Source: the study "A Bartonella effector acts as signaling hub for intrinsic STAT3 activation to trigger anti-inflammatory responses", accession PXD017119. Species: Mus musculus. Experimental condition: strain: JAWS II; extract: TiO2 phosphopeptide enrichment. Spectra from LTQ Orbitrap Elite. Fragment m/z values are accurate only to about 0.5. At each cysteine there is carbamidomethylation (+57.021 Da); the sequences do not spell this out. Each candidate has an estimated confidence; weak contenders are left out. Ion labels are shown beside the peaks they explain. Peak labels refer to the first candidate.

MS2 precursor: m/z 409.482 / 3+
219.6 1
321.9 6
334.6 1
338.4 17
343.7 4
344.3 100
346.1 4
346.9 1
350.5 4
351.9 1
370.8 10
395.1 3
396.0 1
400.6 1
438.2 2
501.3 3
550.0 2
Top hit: no reliable match
Observed mass: 1225.424 Da